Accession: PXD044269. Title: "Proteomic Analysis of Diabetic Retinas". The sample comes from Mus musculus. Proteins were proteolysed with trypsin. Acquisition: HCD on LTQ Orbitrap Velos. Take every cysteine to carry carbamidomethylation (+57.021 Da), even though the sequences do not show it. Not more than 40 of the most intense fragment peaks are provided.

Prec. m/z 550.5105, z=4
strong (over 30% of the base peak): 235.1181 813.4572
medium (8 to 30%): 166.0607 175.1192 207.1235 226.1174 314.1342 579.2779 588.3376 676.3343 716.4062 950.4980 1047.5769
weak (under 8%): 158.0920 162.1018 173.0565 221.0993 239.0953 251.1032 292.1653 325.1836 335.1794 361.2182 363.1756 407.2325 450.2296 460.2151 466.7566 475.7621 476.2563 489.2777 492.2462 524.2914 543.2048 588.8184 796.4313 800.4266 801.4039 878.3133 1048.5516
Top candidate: GDYKD[Dehydrated]NSDFGAPHPQVQSVR
ID confidence: very low
Close rivals: GDYKDNSD[Dehydrated]FGAPHPQVQSVR [very low]; GDYKDNS[Dehydrated]DFGAPHPQVQSVR [very low]; GD[Dehydrated]YKDNSDFGAPHPQVQSVR [very low]
Positional isomers that this scan does not fully resolve.
Peaks accounted for (best match):
158.0920 y1-NH3
173.0565 b2
175.1192 y1
207.1235 internal PH-CO
226.1174 internal KD[Dehydrated]
235.1181 internal PH
292.1653 internal YK
361.2182 y3
363.1756 internal HPQ
407.2325 y7++
466.7566 y8-H2O++
475.7621 y8++
489.2777 y4
524.2914 y9++
579.2779 y16+++
588.3376 y5
676.3343 y18+++
716.4062 y6
796.4313 y7-NH3
813.4572 y7
1047.5769 y9